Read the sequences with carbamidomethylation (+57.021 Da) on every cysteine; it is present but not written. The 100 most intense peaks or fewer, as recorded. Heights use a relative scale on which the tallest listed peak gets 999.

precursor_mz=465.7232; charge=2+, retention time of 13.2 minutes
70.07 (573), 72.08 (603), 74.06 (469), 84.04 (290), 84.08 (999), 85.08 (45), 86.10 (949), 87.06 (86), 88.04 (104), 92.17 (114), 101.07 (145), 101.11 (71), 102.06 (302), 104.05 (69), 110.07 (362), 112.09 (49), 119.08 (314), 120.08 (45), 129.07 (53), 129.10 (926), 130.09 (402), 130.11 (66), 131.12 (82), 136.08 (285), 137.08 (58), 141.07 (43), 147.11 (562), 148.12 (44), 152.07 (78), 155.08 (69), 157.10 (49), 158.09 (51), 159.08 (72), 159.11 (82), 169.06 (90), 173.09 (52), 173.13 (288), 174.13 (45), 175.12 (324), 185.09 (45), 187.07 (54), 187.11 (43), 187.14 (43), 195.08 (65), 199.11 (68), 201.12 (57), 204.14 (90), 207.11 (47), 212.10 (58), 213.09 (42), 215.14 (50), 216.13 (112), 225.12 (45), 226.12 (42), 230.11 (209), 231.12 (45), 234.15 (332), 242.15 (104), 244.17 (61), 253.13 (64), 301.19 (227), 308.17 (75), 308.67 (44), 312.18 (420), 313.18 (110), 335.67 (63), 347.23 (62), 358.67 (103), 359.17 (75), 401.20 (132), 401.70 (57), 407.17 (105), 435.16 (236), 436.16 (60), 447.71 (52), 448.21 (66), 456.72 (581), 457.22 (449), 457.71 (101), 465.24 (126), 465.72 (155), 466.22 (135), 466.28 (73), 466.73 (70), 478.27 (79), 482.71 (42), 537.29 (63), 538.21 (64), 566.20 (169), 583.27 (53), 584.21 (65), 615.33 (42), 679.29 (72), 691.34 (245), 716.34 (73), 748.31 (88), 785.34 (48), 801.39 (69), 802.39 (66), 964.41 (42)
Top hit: EGEHMLSK
Confidence: very high
Alternative assignments: n/a
PTMs: none
Formula: C38H63N11O14S
Calculated mass: 929.4277 Da
Error: +4.5 ppm
Matched intensity: 51%
Bonds covered: 7 of 7
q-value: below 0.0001
Taxon: Mus musculus
Precursor neutral mass: 929.432 Da
Order not fixed by the main ion series: none
Explained peaks:
147.11 → y_1
234.15 → y_2
347.23 → y_3
478.27 → y_4
615.33 → y_5
308.17 → y_5^2+
801.39 → y_7
401.20 → y_7^2+
187.07 → b_2
584.21 → b_5
129.10 → y_1-18
130.09 → y_1-17
216.13 → y_2-18
169.06 → b_2-18
435.16 → b_4-18
566.20 → b_5-18
679.29 → b_6-18
102.06 → a_1
159.08 → a_2
456.72 → parent-18^2+
84.04 → immonium E-18
84.08 → immonium K-17
86.10 → immonium L/I
101.11 → immonium K
104.05 → immonium M
110.07 → immonium H
85.08 → immonium K-17 iso1
130.11 → y_1-18 iso1
148.12 → y_1 iso1
308.67 → y_5^2+ iso1
401.70 → y_7^2+ iso1
436.16 → b_4-18 iso1
457.22 → parent-18^2+ iso1
802.39 → y_7 iso1

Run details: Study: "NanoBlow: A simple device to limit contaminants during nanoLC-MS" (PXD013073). The sample is from Mus musculus. The study tests a simple gas-curtain device (NanoBlow) that keeps contaminant ions out of the mass spectrometer inlet during nanoLC-MS. A mouse brain tryptic digest was injected repeatedly at two peptide loads to follow contaminant build-up and peptide identifications over many injections. Sample conditions: material: brain tryptic digest; dose: 100 ng peptide injected. Protease used: trypsin. Fragmentation was carried out by HCD, with Q Exactive as the instrument.